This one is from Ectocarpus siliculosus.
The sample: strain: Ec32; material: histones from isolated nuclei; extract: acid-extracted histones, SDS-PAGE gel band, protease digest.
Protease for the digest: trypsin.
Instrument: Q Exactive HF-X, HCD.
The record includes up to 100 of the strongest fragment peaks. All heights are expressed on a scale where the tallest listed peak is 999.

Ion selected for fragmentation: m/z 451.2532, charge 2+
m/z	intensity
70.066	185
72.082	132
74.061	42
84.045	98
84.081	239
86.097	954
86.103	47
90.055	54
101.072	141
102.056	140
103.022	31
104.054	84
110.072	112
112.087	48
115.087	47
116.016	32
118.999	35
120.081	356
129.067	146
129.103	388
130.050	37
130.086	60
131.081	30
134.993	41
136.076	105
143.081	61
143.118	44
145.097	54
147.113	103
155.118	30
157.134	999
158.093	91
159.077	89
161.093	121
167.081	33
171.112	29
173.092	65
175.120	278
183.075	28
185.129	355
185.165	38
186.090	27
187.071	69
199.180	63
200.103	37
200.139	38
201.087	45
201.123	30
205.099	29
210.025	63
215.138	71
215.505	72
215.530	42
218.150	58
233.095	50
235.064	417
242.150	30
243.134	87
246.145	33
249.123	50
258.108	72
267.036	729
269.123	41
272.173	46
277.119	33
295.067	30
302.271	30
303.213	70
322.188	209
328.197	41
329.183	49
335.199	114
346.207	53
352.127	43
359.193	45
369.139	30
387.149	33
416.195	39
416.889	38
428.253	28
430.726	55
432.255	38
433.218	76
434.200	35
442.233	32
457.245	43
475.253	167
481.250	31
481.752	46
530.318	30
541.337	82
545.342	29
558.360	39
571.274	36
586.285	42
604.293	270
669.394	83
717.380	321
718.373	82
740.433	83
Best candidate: ALLEEQAK (99%)
Mods: none; Calculated monoisotopic mass: 900.4916 Da; Precursor error: +0.2 ppm; Explained intensity: 44%; Bond coverage: 6 of 7; From protein: UDP-glucose 6-dehydrogenase (UGD, D7FGR7); Location: 346-353; Organism: Ectocarpus siliculosus; Precursor neutral mass: 900.492 Da; Stretches of unproven order: A1-L2
Peak assignments: a2 157.134, imm. L/I 86.097, y1-18 129.103, b2 185.129, y6 717.380, y5 604.293, imm. K-17 84.081, y4 475.253, imm. Q 101.072, imm. E 102.056, y1 147.113, imm. E-18 84.045, y1-17 130.086, y2 218.150, y3 346.207, y3-17 329.183, y6^2+ 359.193, y4-18 457.245, y5-18 586.285, y3-18 328.197, y2-18 200.139, internal EEQ 387.149, internal EEQ-18 369.139, y2-17 201.123